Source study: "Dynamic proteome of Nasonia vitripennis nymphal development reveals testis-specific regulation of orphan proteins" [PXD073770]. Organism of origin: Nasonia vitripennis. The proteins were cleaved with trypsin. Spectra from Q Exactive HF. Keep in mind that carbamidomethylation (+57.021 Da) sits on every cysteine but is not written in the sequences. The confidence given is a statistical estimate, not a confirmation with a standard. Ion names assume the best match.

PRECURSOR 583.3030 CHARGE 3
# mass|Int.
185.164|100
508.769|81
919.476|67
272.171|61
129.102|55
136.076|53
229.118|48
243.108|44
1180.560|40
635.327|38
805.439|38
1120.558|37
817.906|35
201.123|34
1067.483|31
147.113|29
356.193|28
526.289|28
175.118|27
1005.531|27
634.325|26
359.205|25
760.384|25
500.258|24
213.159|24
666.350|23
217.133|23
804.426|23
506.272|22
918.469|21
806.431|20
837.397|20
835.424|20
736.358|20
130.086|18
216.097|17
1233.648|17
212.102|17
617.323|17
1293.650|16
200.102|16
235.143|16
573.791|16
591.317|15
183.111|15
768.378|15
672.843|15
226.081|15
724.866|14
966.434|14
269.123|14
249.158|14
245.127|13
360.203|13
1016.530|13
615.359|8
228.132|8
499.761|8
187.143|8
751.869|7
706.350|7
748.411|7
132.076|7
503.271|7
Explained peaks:
y1-18 129.102
b2 229.118
y10 1120.558
y15^2+ 817.906
a2 201.123
y1 147.113
y9 1005.531
y14^2+ 760.384
y7 835.424
y6 736.358
y1-17 130.086
y11 1233.648
y11^2+ 617.323
y12-17^2+ 672.843
y13^2+ 724.866
y14-17^2+ 751.869
y9^2+ 503.271
Possible sequences: {"IDASQIDGIVKDNMTK": 0.99}
Precursor error: +2.8 ppm | Explained intensity: 26% | Cleavages seen: 9 of 15
Likely also present: FPNGLQFPSR, charge 2, m/z 581.80; its peaks: y1 175.118, b2 245.127, y4 506.272, y5 634.325, y7 804.426, y8 918.469